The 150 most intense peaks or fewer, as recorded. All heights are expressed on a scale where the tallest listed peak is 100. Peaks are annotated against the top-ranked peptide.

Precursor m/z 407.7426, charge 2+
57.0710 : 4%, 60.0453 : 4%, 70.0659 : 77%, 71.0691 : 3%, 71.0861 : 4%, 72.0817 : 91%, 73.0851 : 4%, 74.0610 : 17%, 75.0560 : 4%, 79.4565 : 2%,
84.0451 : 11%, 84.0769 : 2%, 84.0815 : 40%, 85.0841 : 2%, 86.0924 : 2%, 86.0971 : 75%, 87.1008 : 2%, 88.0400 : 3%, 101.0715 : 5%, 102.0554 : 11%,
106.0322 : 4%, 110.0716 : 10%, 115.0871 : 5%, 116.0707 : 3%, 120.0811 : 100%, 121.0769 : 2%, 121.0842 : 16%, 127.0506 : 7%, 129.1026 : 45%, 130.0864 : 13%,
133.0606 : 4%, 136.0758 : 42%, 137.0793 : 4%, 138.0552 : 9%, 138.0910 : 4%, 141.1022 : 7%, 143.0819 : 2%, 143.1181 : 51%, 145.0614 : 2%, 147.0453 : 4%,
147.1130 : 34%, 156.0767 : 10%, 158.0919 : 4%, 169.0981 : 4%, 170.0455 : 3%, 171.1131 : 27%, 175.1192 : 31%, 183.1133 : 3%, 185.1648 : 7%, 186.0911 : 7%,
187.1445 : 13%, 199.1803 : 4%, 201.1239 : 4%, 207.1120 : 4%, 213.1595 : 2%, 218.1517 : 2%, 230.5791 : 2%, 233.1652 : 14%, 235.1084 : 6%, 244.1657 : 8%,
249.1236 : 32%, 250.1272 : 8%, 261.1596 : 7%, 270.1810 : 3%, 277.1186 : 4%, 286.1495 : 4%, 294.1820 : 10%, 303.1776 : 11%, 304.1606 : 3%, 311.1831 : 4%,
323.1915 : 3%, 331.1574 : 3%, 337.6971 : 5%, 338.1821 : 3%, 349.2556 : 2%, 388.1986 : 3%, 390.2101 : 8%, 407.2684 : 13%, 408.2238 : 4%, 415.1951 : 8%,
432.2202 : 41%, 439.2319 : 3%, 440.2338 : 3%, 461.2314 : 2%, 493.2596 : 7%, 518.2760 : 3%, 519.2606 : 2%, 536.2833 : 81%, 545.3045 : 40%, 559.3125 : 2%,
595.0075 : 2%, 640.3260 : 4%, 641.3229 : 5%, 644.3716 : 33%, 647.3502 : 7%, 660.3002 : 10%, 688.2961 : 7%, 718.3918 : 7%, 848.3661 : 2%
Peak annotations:
175.1192 y1+ +R
303.1776 y2+ +Q
432.2202 y3+ +E
545.3045 y4+ +I
644.3716 y5+ +V
171.1131 b2+ +GI
270.1810 b3+ +V
158.0919 y1-NH3+
286.1495 y2-NH3+
415.1951 y3-NH3+
143.1181 a2+
72.0817 V immonium
84.0451 E-H2O immonium
86.0971 L/I immonium
101.0715 Q immonium
102.0554 E immonium
73.0851 V immonium M+1
87.1008 L/I immonium M+1
Sequence: GIVIEQR
Assignment confidence: 0.99
Modified residues: none
Calculated monoisotopic mass: 813.4709 Da
Mass error: -0.3 ppm
Matched intensity: 35%
Backbone bonds with an ion: 5 of 6
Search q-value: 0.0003
Order not shown by the fragments: G1-I2

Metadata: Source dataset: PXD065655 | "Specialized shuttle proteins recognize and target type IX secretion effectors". The sample was prepared from Flavobacterium johnsoniae. The sample: strain: CJ1827 (streptomycin-resistant derivative of ATCC 17061); material: cell lysate; medium: Casitone Yeast Extract (CYE); extract: anti-GFP co-immunoprecipitation after DSSO cross-linking. Protein cleavage by trypsin. The peptides were measured on Q Exactive Plus. Charge deconvolution was applied to those fragments whose charge was readable.